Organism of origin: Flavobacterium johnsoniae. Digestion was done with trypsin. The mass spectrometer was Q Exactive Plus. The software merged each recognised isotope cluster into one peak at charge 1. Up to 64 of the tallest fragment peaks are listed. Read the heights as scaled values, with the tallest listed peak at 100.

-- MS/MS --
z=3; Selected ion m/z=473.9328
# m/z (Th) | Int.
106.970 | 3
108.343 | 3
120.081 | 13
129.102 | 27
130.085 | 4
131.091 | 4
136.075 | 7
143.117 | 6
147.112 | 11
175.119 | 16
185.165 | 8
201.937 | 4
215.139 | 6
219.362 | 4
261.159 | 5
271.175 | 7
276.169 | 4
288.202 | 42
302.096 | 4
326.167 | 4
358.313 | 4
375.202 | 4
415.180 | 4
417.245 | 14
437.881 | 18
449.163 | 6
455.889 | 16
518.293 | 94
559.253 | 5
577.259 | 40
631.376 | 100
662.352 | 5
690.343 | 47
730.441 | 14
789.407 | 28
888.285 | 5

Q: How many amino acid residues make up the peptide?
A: Peptide length = 12 residues.

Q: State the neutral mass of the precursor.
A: With 1.00728 as the proton mass, (m/z − 1.00728) × 3 = 1418.777 Da.

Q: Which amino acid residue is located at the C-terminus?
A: Arginine, R.

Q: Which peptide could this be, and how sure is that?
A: KFGEDIVITEIR - very strong

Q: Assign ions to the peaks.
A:
| m/z | ion |
|---|---|
| 631.376 | y5+ |
| 518.293 | y4+ |
| 690.343 | b6+ |
| 288.202 | y2+ |
| 577.259 | b5+ |
| 789.407 | b7+ |
| 175.119 | y1+ |
| 730.441 | y6+ |
| 417.245 | y3+ |
| 120.081 | immonium F |
| 271.175 | y2-NH3+ |
| 215.139 | int(IT) |
| 449.163 | int(FGED) |
| 559.253 | b5-H2O+ |
| 662.352 | a6+ |
| 276.169 | b2+ |
| 415.180 | int(GEDI) |
| 302.096 | int(GED) |

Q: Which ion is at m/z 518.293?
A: m/z 518.293 = y4+; the last 4 residues (TEIR), charge 1+.